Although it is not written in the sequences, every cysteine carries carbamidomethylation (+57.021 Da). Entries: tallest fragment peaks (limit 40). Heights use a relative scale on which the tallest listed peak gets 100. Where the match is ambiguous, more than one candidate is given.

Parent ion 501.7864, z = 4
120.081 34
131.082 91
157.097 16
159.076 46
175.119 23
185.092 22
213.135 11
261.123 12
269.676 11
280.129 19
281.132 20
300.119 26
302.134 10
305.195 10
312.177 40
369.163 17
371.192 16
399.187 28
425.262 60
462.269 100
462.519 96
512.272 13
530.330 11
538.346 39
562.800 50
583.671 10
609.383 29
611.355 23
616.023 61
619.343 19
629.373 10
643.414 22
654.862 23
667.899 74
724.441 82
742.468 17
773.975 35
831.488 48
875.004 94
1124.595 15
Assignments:
175.119 y1 +R
312.177 y2 +H
425.262 y3 +L
213.135 y3++
538.346 y4 +L
269.676 y4++
609.383 y5 +A
305.195 y5++
611.355 y10++
667.899 y11++ +L
724.441 y12++ +I
773.975 y13++ +V
831.488 y14++ +D
875.004 y15++ +S
583.671 y15+++
616.023 y16+++ +P
462.269 y16++++
159.076 b2 +SA
131.082 a2
157.097 internal-PS-CO
185.092 internal-PS
300.119 internal-PSD
302.134 internal-SDV
399.187 internal-PSDV
512.272 internal-PSDVI
462.519 y16++++ 13C
Match: SAPSDVILVRDEIALLHR
Conf.: firm
Modifications: none; Chemical formula: C88H150N26O27; Precursor mass error: +0.1 ppm; Matched intensity: 79%; Bond coverage: 12 of 17; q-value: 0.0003; Taxon: Homo sapiens; Precursor neutral mass: 2003.116 Da; Order taken from the database: S1-A2, V9-I13

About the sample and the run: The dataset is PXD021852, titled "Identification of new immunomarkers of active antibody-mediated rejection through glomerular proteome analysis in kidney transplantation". organism=Homo sapiens. Sample details: material: laser-microdissected glomeruli from FFPE kidney allograft biopsy. Proteins were subjected to digestion with trypsin. Acquired on Orbitrap Fusion Lumos.